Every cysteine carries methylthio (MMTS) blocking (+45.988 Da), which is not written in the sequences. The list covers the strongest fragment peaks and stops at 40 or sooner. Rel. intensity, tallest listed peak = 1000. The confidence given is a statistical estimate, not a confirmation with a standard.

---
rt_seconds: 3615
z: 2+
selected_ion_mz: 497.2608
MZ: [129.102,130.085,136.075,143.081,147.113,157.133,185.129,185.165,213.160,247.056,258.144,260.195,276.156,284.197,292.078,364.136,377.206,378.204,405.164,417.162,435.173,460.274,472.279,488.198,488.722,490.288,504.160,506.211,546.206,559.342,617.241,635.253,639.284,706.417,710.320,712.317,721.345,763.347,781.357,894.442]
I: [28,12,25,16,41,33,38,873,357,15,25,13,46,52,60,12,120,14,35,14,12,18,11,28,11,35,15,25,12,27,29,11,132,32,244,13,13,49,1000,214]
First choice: VLAACLTEK
Assignment confidence: 99%
PTMs: only the fixed ones; Precursor error: +3.6 ppm; Share of listed intensity explained: 92%; Backbone bonds with an ion: 8 of 8; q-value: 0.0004; Measured neutral mass: 992.507 Da; Residues the ladder does not order: none
Marked peaks: 129.102 = y1-H2O+, 130.085 = y1-NH3+, 143.081 = AA internal, 147.113 = y1+, 157.133 = LA-CO internal, 185.129 = LA internal, 185.165 = a2+, 213.160 = b2+, 258.144 = y2-H2O+, 276.156 = y2+, 284.197 = b3+, 292.078 = AAC internal, 364.136 = CLT internal, 377.206 = y3+, 405.164 = LAAC internal, 435.173 = ACLT internal, 472.279 = y4-H2O+, 490.288 = y4+, 639.284 = y5+, 710.320 = y6+, 763.347 = y7-H2O+, 781.357 = y7+, 894.442 = y8+

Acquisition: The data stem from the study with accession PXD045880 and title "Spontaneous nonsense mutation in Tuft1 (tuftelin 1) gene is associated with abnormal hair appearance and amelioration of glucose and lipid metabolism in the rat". The sample was taken from Rattus norvegicus. Sample details: strain: BXH6 recombinant inbred; material: liver; genotype: wild type. Protein cleavage by trypsin. Note that the data were acquired on Orbitrap Exploris 480 with HCD fragmentation.